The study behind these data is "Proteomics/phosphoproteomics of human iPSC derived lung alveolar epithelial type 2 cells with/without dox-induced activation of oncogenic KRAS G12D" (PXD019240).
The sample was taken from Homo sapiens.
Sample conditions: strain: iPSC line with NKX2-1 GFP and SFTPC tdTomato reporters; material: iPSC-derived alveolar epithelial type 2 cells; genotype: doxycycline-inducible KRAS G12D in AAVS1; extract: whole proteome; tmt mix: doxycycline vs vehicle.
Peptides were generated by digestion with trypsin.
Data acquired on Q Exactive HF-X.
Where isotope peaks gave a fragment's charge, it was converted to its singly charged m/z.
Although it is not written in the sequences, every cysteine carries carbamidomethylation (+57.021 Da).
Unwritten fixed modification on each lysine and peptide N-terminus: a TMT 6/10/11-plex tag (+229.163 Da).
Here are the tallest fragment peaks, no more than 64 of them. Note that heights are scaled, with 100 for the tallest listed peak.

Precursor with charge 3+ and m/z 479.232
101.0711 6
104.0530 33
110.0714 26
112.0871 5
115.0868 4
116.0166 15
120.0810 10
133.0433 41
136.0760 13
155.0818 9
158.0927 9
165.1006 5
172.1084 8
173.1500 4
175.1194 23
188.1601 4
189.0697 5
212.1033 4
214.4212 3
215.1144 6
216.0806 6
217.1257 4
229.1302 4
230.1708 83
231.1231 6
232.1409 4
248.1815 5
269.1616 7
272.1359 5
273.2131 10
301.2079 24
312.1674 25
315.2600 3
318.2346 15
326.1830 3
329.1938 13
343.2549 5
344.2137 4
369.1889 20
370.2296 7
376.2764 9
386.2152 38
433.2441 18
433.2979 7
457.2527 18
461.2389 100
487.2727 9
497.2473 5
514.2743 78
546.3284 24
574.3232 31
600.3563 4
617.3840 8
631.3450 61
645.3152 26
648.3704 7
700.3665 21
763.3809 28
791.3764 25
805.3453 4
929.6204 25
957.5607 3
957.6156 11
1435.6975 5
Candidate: ACLGCMGAGPGR - 99%
Formula: C54[13C]4H99N18[15N]O17S3 | Share of listed intensity explained: 74% | Backbone bonds with an ion: 11 of 11 | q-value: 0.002 | Organism: Homo sapiens | Precursor neutral mass: 1434.674 Da
Peak assignments:
101.0711 6 ?
104.0530 33 M immonium
110.0714 26 ?
112.0871 5 R-NH3 immonium
115.0868 4 ?
116.0166 15 ?
120.0810 10 ?
133.0433 41 C(cam) immonium
136.0760 13 ?
155.0818 9 internal-GP
158.0927 9 y1-NH3+
165.1006 5 y3++
172.1084 8 ?
173.1500 4 ?
175.1194 23 y1+
188.1601 4 ?
189.0697 5 internal-MG
212.1033 4 internal-GPG
214.4212 3 ?
215.1144 6 y2-NH3+
216.0806 6 ?
217.1257 4 ?
229.1302 4 y5++
230.1708 83 whole tag
231.1231 6 ?
232.1409 4 y2+
248.1815 5 ?
269.1616 7 ?
272.1359 5 ?
273.2131 10 a1+
301.2079 24 b1+
312.1674 25 y3-NH3+
315.2600 3 ?
318.2346 15 ?
326.1830 3 ?
329.1938 13 y3+
343.2549 5 ?
344.2137 4 ?
369.1889 20 y4-NH3+
370.2296 7 ?
376.2764 9 ?
386.2152 38 y4+
433.2441 18 a2+
433.2979 7 ?
457.2527 18 y5+
461.2389 100 b2+
487.2727 9 ?
497.2473 5 y6-NH3+
514.2743 78 y6+
546.3284 24 a3+
574.3232 31 b3+
600.3563 4 ?
617.3840 8 ?
631.3450 61 b4+
645.3152 26 y7+
648.3704 7 ?
700.3665 21 ?
763.3809 28 a5+
791.3764 25 b5+
805.3453 4 y8+
929.6204 25 ?
957.5607 3 ?
957.6156 11 ?
1435.6975 5 ?